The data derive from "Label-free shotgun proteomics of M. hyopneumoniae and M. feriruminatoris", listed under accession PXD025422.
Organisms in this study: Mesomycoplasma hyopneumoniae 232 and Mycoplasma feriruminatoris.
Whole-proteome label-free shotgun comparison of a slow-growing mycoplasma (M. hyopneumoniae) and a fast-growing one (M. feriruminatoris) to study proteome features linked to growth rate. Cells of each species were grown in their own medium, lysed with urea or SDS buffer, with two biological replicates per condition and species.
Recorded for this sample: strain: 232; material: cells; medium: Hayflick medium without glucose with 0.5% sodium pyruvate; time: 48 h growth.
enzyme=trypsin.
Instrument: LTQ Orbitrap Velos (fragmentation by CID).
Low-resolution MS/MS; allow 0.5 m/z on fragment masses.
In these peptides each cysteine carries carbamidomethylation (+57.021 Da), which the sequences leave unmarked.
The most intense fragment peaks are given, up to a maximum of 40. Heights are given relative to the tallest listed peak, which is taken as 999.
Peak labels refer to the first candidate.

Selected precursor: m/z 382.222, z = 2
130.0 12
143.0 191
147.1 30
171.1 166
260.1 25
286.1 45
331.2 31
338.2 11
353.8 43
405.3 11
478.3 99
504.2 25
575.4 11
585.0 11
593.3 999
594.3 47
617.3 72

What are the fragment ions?
y(5) (593.3) | a(2) (143.0) | b(2) (171.1) | y(4) (478.3) | b(6) (617.3) | y(5) isotope (594.3) | b(3) (286.1) | y(6)++ (353.8) | y(3) (331.2) | y(1) (147.1) | b(5) (504.2) | y(2) (260.1) | y(1)-NH3 (130.0)

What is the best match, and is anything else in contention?
GLDFAIK (secure, 99%)

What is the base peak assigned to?
Ion y(5) is the peak at m/z 593.3: the last 5 residues (DFAIK), charge 1+.

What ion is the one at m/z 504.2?
Identity of m/z 504.2: b(5) - the first 5 residues (GLDFA), charge 1+.